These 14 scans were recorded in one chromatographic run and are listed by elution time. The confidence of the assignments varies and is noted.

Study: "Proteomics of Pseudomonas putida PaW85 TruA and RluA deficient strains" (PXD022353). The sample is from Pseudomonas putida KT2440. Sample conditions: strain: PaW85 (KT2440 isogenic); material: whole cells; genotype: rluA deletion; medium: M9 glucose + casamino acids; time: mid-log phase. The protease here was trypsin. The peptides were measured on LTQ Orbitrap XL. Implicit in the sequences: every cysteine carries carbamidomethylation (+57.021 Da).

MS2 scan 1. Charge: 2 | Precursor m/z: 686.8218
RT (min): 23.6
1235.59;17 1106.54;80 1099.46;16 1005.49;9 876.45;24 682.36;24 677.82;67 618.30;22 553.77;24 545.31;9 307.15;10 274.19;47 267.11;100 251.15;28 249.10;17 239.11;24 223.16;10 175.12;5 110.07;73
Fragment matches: 110.07 is imm(H) | 175.12 is y(1) | 239.11 is a(2) | 249.10 is b(2)-H2O | 267.11 is b(2) | 274.19 is y(2) | 545.31 is y(5) | 553.77 is y(10)++ | 618.30 is y(11)++ | 677.82 is parent-H2O++ | 682.36 is y(6) | 876.45 is y(8) | 1005.49 is y(9) | 1099.46 is b(10) | 1106.54 is y(10) | 1235.59 is y(11)
Suggested sequence: HETEGHHAAEVR
Certainty: almost certain
Theoretical neutral mass: 1371.6280 Da

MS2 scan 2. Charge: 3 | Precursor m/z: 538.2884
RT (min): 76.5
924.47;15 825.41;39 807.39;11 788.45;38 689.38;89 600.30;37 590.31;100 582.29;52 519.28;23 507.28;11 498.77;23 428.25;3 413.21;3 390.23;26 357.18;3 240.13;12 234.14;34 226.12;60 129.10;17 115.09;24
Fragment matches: 129.10 is y(1)-H2O | 226.12 is int(PQ) | 234.14 is y(2) | 240.13 is b(2)-H2O | 357.18 is int(VAEG) | 390.23 is y(4) | 413.21 is b(8)++ | 498.77 is y(10)-NH3++ | 507.28 is y(10)++ | 519.28 is y(5) | 582.29 is b(6)-H2O | 590.31 is y(6) | 600.30 is b(6) | 689.38 is y(7) | 788.45 is y(8) | 807.39 is b(8)-H2O | 825.41 is b(8) | 924.47 is b(9)
Suggested sequence: EKVDGAPQVVAEGVSK
Certainty: highly likely
Theoretical neutral mass: 1611.8468 Da

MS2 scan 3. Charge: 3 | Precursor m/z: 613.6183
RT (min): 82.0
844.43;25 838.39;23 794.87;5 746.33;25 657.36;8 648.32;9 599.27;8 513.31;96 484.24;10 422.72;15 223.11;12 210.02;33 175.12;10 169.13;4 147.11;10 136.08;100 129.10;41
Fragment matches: 129.10 is y(1)-H2O | 136.08 is imm(Y) | 147.11 is y(1) | 223.11 is a(2) | 484.24 is y(4) | 599.27 is y(5) | 746.33 is y(6) | 794.87 is y(13)++ | 838.39 is y(14)++
Suggested sequence: YSDQKKDDIFDSSYK
Certainty: highly likely
Theoretical neutral mass: 1837.8370 Da

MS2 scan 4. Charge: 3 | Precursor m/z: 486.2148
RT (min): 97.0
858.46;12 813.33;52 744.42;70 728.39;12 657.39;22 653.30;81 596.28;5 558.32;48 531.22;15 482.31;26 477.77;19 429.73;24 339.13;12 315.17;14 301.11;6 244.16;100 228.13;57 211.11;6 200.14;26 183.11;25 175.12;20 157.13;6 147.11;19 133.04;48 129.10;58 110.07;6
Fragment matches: 133.04 is imm(C(cam)) | 175.12 is y(1) | 301.11 is b(3) | 531.22 is b(5) | 596.28 is y(5) | 653.30 is y(6) | 813.33 is y(7)
Suggested sequence: QGDMVLCGSNYGR
Certainty: almost certain
Theoretical neutral mass: 1455.6235 Da

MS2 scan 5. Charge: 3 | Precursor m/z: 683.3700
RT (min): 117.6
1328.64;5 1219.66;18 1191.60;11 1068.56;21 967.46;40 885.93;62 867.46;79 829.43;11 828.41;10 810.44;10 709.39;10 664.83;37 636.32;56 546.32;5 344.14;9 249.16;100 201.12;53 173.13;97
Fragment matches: 173.13 is a(2) | 201.12 is b(2) | 546.32 is y(5) | 709.39 is y(6) | 810.44 is y(7) | 829.43 is b(8) | 867.46 is y(8) | 1068.56 is b(11) | 1219.66 is y(12)
Suggested sequence: TVINSDKAPAAIGTYSQAIK
Certainty: highly likely
Theoretical neutral mass: 2047.0950 Da

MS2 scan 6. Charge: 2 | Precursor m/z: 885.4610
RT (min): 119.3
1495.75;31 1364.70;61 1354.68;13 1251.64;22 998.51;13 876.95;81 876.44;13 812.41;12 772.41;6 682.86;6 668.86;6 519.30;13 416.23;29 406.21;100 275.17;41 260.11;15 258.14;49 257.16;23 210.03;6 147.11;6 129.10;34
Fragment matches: 129.10 is y(1)-H2O | 147.11 is y(1) | 257.16 is y(2)-H2O | 258.14 is y(2)-NH3 | 260.11 is int(MQ) | 275.17 is y(2) | 406.21 is y(3) | 416.23 is b(4) | 519.30 is y(4) | 682.86 is b(12)++ | 772.41 is b(7) | 812.41 is b(14)++ | 876.44 is parent-H2O++ | 876.95 is parent-NH3++ | 998.51 is y(8) | 1251.64 is b(11) | 1354.68 is y(11) | 1364.70 is b(12) | 1495.75 is b(13)
Suggested sequence: KGMVNNKFNAFIMQK
Certainty: highly likely
Theoretical neutral mass: 1768.9117 Da

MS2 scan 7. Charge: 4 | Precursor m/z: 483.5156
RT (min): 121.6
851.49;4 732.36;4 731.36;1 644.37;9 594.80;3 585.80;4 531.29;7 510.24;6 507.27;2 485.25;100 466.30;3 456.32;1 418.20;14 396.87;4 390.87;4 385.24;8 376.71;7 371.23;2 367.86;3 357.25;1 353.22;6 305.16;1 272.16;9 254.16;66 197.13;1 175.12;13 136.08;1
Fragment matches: 175.12 is y(1) | 305.16 is b(5)++ | 367.86 is b(9)+++ | 396.87 is b(10)+++ | 418.20 is y(4) | 510.24 is b(4) | 531.29 is y(5) | 585.80 is b(10)-H2O++ | 594.80 is b(10)++ | 644.37 is y(6)
Suggested sequence: TRDHVLELHSVLLGGER
Certainty: almost certain
Theoretical neutral mass: 1930.0385 Da

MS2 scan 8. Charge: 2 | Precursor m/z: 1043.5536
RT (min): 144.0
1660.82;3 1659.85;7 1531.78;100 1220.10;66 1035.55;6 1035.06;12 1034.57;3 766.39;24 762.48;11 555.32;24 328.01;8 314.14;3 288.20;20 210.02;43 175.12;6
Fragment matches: 175.12 is y(1) | 288.20 is y(2) | 314.14 is int(GQGA) | 555.32 is b(6) | 762.48 is y(6) | 766.39 is y(16)++ | 1531.78 is y(16) | 1659.85 is y(18)
Suggested sequence: LKGQGAPGSGGGANGDLFLTIR
Certainty: about even

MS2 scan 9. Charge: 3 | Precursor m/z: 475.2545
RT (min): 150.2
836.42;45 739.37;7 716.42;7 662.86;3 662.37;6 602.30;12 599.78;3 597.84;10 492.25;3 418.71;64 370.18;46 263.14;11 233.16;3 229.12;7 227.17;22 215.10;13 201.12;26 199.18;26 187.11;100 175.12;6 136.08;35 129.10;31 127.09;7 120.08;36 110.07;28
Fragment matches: 110.07 is imm(H) | 120.08 is imm(F) | 187.11 is a(2) | 199.18 is int(IL-CO) | 215.10 is b(2) | 227.17 is int(IL) | 370.18 is y(6)++ | 418.71 is y(7)++ | 492.25 is y(8)++ | 739.37 is y(6) | 836.42 is y(7)
Suggested sequence: DVILFPHMRPQA
Certainty: highly likely
Theoretical neutral mass: 1422.7442 Da

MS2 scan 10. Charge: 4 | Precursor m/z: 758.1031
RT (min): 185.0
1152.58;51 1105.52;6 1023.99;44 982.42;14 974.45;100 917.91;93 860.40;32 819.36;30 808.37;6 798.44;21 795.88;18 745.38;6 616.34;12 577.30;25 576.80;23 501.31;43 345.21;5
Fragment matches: 501.31 is y(5) | 616.34 is y(6) | 745.38 is y(7) | 795.88 is y(14)++ | 819.36 is b(8) | 860.40 is y(15)++ | 917.91 is y(16)++ | 974.45 is y(17)++ | 982.42 is b(9) | 1023.99 is y(18)++ | 1105.52 is y(19)++
Suggested sequence: SQQAAEGFYVLDECELRDTAEDGGIVR at M+1
Certainty: highly likely
Theoretical neutral mass: 3027.3880 Da

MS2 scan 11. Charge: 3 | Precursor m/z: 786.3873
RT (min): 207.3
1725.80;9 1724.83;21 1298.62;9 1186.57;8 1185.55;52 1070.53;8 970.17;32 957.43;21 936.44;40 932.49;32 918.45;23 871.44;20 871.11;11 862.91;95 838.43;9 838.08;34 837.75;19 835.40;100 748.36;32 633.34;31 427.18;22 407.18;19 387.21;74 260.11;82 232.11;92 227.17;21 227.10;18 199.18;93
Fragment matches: 199.18 is a(2) | 227.10 is int(PE) | 227.17 is b(2) | 232.11 is int(CV-CO) | 260.11 is int(CV) | 387.21 is b(3) | 407.18 is int(CVF) | 427.18 is int(PEAE) | 633.34 is b(5) | 862.91 is y(15)++ | 936.44 is y(16)++ | 957.43 is y(8) | 1070.53 is y(9) | 1185.55 is y(10) | 1298.62 is y(11) | 1724.83 is y(15)
Suggested sequence: LICVFPEAEIDLSTYHEHAL
Certainty: highly likely
Theoretical neutral mass: 2356.1409 Da

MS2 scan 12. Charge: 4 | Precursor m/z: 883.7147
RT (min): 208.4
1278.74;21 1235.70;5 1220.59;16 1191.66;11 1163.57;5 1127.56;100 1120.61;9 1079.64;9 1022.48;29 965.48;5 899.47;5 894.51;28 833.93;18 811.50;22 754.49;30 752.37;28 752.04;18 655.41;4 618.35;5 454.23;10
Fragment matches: 655.41 is b(7) | 752.04 is y(21)+++ | 754.49 is b(8) | 811.50 is b(9) | 833.93 is y(16)++ | 894.51 is y(8) | 899.47 is y(17)++ | 1022.48 is y(19)++ | 1079.64 is y(10) | 1127.56 is y(21)++ | 1220.59 is y(23)++ | 1278.74 is b(14)
Suggested sequence: KAGTIALVGPLADAPIDMMGSWAADGKPVHSVTVR
Certainty: highly likely
Theoretical neutral mass: 3530.8378 Da

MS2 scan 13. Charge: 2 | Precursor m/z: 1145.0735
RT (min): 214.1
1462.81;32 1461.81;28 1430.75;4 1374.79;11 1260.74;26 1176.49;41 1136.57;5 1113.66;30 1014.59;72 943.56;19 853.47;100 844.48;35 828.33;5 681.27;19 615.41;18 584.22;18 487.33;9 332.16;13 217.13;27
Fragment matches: 332.16 is int(PFS) | 487.33 is y(5) | 584.22 is b(5) | 615.41 is y(6) | 681.27 is b(6) | 828.33 is b(7) | 844.48 is y(8) | 853.47 is y(16)++ | 943.56 is y(9) | 1014.59 is y(10) | 1113.66 is y(11) | 1136.57 is parent-NH3++ | 1176.49 is b(10) | 1260.74 is y(12) | 1374.79 is y(13) | 1461.81 is y(14) | 1462.81 is y(14) iso1
Suggested sequence: (pyro)-QLEDDPFSNFVAVNDKGAIVK
Certainty: almost certain
Theoretical neutral mass: 2288.1325 Da

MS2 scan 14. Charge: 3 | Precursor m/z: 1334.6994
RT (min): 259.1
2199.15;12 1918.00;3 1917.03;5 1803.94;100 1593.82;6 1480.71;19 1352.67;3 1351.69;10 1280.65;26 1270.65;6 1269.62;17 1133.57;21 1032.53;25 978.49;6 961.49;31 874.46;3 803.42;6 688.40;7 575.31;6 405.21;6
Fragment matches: 405.21 is y(3) | 575.31 is y(5) | 688.40 is y(6) | 803.42 is y(7) | 874.46 is y(8) | 961.49 is y(9) | 978.49 is b(18)-NH3++ | 1032.53 is y(10) | 1133.57 is y(11) | 1269.62 is b(11) | 1280.65 is y(12) | 1351.69 is y(13) | 1480.71 is y(14) | 1593.82 is y(15) | 1803.94 is y(17) | 1917.03 is y(18) | 2199.15 is b(20)
Suggested sequence: SKIIYTFTDEAPALATYSLLPIIEAFTASADIAVETR
Certainty: highly likely
Theoretical neutral mass: 4001.0925 Da